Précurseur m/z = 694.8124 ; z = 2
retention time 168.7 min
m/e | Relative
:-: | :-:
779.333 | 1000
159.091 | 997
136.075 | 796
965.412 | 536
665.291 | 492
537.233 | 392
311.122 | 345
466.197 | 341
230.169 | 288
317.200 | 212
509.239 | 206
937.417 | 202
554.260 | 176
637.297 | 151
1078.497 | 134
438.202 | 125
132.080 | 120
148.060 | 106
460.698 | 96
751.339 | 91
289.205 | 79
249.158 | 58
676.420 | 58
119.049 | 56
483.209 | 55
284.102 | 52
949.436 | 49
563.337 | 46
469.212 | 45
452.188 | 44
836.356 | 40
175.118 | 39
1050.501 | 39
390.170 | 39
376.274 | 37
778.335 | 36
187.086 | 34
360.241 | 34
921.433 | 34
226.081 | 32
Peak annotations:
m/z 148.060: y1 +E
m/z 311.122: y2 +Y
m/z 317.200: b1 +(+229.16)-S
m/z 466.197: b2 +C(+45.99)
m/z 537.233: b3 +A
m/z 665.291: b4 +Q
m/z 779.333: b5 +N
m/z 965.412: b6 +W
m/z 1078.497: b7 +I
m/z 289.205: a1
m/z 438.202: a2
m/z 509.239: a3
m/z 637.297: a4
m/z 751.339: a5
m/z 937.417: a6
m/z 1050.501: a7
m/z 136.075: imm(Y)
m/z 159.091: imm(W)
m/z 230.169: intact tag
Ranked matches:
1. (+229.16)-SC(+45.99)AQNWIYE (prob. 0.99)
Molecular formula: C58[13C]4H90N13[15N]O18S2
Bond coverage: 8 of 8
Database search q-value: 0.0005
Stretches of unproven order: none

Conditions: Species listed for the study: Mus musculus and Rattus norvegicus. Peptides were generated by digestion with trypsin. Mass spectrometer used: Q Exactive HF.